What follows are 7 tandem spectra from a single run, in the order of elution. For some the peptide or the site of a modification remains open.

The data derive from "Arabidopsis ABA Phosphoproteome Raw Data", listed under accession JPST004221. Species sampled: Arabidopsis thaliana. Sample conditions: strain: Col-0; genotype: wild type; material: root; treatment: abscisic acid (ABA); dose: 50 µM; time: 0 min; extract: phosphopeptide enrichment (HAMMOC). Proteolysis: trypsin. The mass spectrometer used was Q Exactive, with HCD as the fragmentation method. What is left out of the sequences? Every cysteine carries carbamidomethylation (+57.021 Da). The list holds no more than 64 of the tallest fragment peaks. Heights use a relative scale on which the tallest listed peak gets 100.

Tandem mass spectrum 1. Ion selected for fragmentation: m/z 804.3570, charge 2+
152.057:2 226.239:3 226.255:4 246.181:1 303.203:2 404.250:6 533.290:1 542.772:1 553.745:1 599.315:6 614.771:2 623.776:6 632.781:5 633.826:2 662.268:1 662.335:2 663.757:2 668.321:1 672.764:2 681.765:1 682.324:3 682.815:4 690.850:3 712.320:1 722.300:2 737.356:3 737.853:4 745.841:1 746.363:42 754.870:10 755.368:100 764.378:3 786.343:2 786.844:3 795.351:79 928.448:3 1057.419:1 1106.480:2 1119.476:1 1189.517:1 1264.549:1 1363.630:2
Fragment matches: 246.181: y2, 303.203: y3, 404.250: y4, 533.290: y5, 542.772: y9++, 553.745: b9-H3PO4++, 599.315: y10++, 632.781: b11-H3PO4++, 633.826: y11-H3PO4++, 662.268: b5-H2O, 662.335: y6, 672.764: b11-H2O++, 681.765: b11++, 682.815: y11++, 690.850: y12-H3PO4++, 722.300: b12-H2O++, 755.368: p-H3PO4++, 795.351: p-H2O++, 1106.480: b9-H3PO4, 1264.549: b11-H3PO4, 1363.630: b12-H3PO4
Proposed sequence: ENS[Phospho]LRHEEETGVK (99%)
Monoisotopic mass: 1606.6988 Da | Intensity explained: 70% | Backbone bonds with an ion: 8 of 12 | Protein match: (thale cress) hypothetical protein (At4g39150, A0A384LIF6)

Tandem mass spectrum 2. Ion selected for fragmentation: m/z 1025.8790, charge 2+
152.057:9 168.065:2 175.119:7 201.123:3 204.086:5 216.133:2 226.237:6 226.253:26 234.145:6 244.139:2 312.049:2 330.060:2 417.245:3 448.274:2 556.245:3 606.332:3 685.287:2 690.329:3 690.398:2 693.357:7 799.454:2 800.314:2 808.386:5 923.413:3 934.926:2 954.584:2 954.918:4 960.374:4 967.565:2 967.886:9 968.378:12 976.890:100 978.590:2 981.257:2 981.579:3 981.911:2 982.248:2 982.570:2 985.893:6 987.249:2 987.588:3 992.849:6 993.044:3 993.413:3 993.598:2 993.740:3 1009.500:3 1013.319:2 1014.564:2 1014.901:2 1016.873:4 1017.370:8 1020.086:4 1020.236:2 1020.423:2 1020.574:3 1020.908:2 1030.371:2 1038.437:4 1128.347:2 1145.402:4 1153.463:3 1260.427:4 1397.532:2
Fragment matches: 175.119: y1, 244.139: b2, 417.245: y3, 556.245: b5-H3PO4, 685.287: b6-H3PO4, 693.357: y5, 800.314: b7-H3PO4, 808.386: y6, 923.413: y7, 976.890: p-H3PO4++, 1013.319: b8, 1016.873: p-H2O++, 1017.370: p-NH3++, 1020.423: y8-H2O, 1030.371: b9-H3PO4, 1038.437: y8, 1128.347: b9, 1145.402: b10-H3PO4, 1153.463: y9, 1260.427: b11-H3PO4, 1397.532: y11
Proposed sequence: RSENS[Phospho]EDDDDDFELER (90%); alternatively RS[Phospho]ENSEDDDDDFELER (5%)
Monoisotopic mass: 2049.7437 Da | Intensity explained: 50% | Backbone bonds with an ion: 9 of 15

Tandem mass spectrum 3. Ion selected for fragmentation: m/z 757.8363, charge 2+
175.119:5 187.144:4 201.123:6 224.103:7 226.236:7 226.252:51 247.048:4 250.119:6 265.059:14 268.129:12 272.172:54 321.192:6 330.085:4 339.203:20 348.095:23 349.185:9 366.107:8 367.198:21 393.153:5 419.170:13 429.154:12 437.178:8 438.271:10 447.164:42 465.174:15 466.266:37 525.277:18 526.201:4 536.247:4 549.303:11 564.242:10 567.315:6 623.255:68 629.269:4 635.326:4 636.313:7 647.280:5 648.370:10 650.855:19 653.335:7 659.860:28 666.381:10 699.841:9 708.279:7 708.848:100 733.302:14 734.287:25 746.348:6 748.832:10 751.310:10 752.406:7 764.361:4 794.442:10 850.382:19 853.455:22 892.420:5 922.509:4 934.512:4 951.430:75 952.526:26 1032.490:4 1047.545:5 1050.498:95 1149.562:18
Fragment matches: 175.119: y1, 201.123: internal-TV, 247.048: b2-H2O, 265.059: b2, 268.129: b3-H3PO4, 272.172: y2, 348.095: b3-H2O, 366.107: b3, 367.198: b4-H3PO4, 437.178: a4, 447.164: b4-H2O, 465.174: b4, 466.266: b5-H3PO4, 525.277: y5-H3PO4, 526.201: y4, 536.247: a5, 564.242: b5, 567.315: b6-H3PO4, 623.255: y5, 647.280: b6-H2O, 653.335: y6-H3PO4, 666.381: b7-H3PO4, 708.848: p-H3PO4++, 733.302: y6-H2O, 734.287: y6-NH3, 746.348: b7-H2O, 748.832: p-H2O++, 751.310: y6, 752.406: y7-H3PO4, 764.361: b7, 794.442: b8-H3PO4, 850.382: y7, 853.455: y8-H3PO4, 892.420: b8, 951.430: y8, 952.526: y9-H3PO4, 1032.490: y9-H2O, 1050.498: y9, 1149.562: y10
Proposed sequence: S[Phospho]PTVVTVQPSS[Phospho]PR (85%); alternatively S[Phospho]PTVVTVQPS[Phospho]SPR (10%)
Monoisotopic mass: 1513.6579 Da | Intensity explained: 76% | Backbone bonds with an ion: 10 of 12

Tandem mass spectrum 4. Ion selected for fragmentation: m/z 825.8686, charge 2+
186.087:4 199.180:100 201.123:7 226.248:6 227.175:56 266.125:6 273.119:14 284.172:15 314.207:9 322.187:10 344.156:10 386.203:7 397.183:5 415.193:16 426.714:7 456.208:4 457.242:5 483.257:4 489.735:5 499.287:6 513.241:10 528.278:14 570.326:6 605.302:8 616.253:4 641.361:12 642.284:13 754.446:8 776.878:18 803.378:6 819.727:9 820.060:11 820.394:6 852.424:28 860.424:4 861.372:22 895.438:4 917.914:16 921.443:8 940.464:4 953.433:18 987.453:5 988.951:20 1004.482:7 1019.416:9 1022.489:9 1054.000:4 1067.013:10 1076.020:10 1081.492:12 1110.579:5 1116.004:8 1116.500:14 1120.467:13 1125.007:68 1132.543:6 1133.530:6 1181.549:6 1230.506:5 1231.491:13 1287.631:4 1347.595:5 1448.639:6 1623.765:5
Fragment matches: 266.125: b2, 322.187: y2, 605.302: y5, 776.878: p-H3PO4++, 1287.631: y12-H3PO4
Proposed sequence: HQS[Phospho]LSDANIPADFR (40%); alternatively HQSLS[Phospho]DANIPADFR (20%); alternatively anything else (40%)

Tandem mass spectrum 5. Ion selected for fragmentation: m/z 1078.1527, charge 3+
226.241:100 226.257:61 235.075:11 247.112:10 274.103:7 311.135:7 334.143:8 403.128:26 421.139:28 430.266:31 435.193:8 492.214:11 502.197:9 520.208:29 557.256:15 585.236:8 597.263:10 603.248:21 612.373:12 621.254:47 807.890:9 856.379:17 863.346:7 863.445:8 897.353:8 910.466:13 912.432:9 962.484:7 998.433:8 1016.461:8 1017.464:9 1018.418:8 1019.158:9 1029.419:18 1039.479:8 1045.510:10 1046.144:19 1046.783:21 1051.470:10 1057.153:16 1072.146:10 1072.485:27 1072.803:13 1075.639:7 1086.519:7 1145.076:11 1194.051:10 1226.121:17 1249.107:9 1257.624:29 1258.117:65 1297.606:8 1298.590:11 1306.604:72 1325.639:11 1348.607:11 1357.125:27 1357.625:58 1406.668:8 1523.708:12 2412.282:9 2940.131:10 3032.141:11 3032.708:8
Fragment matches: 235.075: internal-SM[Oxidation], 247.112: internal-M[Oxidation]V, 274.103: b3, 334.143: internal-SM[Oxidation]V, 403.128: b4-H2O, 421.139: b4, 430.266: y4, 435.193: internal-SM[Oxidation]VT, 492.214: a5, 502.197: b5-H2O, 520.208: b5, 557.256: b6-CH4SO, 597.263: y5, 603.248: b6-H2O, 612.373: y6-H3PO4, 621.254: b6, 863.445: y16-H3PO4++, 910.466: y8, 912.432: y16++, 1072.146: p-H2O+++, 1072.485: p-NH3+++, 1257.624: y23-H3PO4++, 1258.117: y23-H3PO4++ M+1, 1297.606: y23-H2O++, 1306.604: y23++, 1348.607: y24-NH3++, 1357.125: y24++, 1357.625: y24++ M+1, 1406.668: y25++, 1523.708: y27++
Proposed sequence: ADSM[Oxidation]VTPESQM[Oxidation]TVNDNKNDNVSILS[Phospho]PSVK (90%)
Monoisotopic mass: 3231.4313 Da | Intensity explained: 56% | Backbone bonds with an ion: 9 of 28 | Protein match: Uncharacterized protein At3g27210 (Y-2, Q9LK32)

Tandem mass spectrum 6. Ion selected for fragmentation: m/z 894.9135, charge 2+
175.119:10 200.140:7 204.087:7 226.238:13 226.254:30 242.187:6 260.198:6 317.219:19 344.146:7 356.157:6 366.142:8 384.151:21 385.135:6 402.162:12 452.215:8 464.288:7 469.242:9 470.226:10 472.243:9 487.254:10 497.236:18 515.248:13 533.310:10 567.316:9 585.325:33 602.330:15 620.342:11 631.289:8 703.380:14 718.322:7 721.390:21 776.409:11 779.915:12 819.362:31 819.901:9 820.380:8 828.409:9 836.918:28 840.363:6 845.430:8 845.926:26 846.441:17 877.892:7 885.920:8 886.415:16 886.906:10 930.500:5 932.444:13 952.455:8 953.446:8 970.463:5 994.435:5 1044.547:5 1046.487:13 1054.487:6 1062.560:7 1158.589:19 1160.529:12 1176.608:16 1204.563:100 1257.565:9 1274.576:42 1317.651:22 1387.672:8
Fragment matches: 242.187: y2-H2O, 260.198: y2, 317.219: y3, 384.151: b4-H2O, 385.135: b4-NH3, 402.162: b4, 464.288: y4, 487.254: a5, 497.236: b5-H2O, 515.248: b5, 533.310: y5-H3PO4, 620.342: y6-H3PO4, 631.289: y5, 718.322: y6, 721.390: y7-H3PO4, 819.362: y7, 840.363: b8-NH3, 845.926: p-H3PO4++, 885.920: p-H2O++, 886.415: p-NH3++, 932.444: y8, 952.455: b9-H2O, 953.446: b9-NH3, 970.463: b9, 1046.487: y9, 1054.487: b10-NH3, 1062.560: y10-H3PO4, 1160.529: y10, 1176.608: y11-H3PO4, 1257.565: y11-NH3, 1274.576: y11, 1387.672: y12
Proposed sequence: EGTNINNNITSS[Phospho]FGLK (95%)
Monoisotopic mass: 1787.8091 Da | Intensity explained: 47% | Backbone bonds with an ion: 11 of 15

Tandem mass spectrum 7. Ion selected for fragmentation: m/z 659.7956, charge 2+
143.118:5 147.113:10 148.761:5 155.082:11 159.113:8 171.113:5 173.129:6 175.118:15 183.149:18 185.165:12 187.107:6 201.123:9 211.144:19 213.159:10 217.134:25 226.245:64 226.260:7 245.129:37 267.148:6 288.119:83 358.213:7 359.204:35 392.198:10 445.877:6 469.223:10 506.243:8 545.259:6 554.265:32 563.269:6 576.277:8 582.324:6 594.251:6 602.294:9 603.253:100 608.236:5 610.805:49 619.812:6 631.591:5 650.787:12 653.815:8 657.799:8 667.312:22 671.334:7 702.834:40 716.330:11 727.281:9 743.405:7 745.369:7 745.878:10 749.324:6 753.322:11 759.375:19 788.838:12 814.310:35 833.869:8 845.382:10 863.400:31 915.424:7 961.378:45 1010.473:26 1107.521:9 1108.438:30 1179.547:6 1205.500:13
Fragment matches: 175.118: y1, 183.149: a2, 211.144: b2, 217.134: internal-PF-CO, 245.129: internal-PF, 358.213: b3, 359.204: y3, 392.198: internal-PFF, 554.265: y10-H3PO4++, 594.251: y10-H2O++, 603.253: y10++, 610.805: p-H3PO4++, 650.787: p-H2O++, 716.330: y7-H3PO4, 727.281: y6, 814.310: y7, 863.400: y8-H3PO4, 961.378: y8, 1010.473: y9-H3PO4, 1107.521: y10-H3PO4, 1108.438: y9, 1205.500: y10
Proposed sequence: IPFFSSNS[Phospho]PSR (85%); alternatively IPFFSS[Phospho]NSPSR (15%)
Monoisotopic mass: 1317.5755 Da | Intensity explained: 53% | Backbone bonds with an ion: 7 of 10